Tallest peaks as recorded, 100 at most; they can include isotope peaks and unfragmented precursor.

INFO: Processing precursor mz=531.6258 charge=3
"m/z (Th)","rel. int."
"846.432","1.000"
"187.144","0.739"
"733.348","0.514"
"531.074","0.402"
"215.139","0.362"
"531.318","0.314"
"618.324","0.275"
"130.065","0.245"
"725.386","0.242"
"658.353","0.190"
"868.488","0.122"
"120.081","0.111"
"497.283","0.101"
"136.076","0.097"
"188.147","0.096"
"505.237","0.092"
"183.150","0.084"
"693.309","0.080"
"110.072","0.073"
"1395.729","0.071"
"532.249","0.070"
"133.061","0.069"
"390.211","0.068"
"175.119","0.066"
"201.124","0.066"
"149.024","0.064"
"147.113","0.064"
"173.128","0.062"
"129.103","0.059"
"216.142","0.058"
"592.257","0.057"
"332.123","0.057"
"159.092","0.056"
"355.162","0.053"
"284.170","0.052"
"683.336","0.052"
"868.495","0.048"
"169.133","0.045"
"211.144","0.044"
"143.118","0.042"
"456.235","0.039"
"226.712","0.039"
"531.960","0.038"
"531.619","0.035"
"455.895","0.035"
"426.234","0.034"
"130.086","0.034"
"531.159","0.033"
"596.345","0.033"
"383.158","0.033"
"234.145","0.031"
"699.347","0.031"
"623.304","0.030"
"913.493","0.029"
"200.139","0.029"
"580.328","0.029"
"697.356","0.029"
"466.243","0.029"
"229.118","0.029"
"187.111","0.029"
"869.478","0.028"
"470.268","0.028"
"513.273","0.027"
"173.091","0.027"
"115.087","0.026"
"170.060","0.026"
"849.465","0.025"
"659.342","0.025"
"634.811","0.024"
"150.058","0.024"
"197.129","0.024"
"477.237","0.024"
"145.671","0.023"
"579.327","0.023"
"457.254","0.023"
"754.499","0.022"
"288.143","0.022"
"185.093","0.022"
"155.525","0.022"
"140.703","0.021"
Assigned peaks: y1 (147.113), y2 (284.170), y4 (470.268), y6 (658.353), y8 (868.488), b2 (185.093), b4 (426.234), b6 (596.345), b7 (725.386), y1-H2O (129.103), y1-NH3 (130.086), immonium H (110.072)
Best hit: SPLQAVEPISTSVHK (prob. 90%)
Modified residues: none | Chemical formula: C70H117N19O23 | Calculated mass: 1591.8570 Da | Source protein: Cytoplasmic dynein 2 intermediate chain 1 (DYNC2I1, Q8WVS4) | Position in protein: 763-777 | Precursor neutral mass: 1591.856 Da | Order taken from the database: S1-P2, L3-Q4, A5-V6, P8-I9, S10-T11, S12-V13

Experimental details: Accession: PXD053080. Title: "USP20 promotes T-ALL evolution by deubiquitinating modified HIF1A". Sampled organism(s): Homo sapiens. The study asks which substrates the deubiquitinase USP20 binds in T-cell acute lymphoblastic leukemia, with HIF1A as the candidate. Experimental condition: material: cell lysate immunoprecipitate; genotype: USP20-Flag overexpression; treatment: control IgG pull-down. The protease used was trypsin. The experiment used Orbitrap Exploris 480 as its mass spectrometer. Charge deconvolution was applied to those fragments whose charge was readable.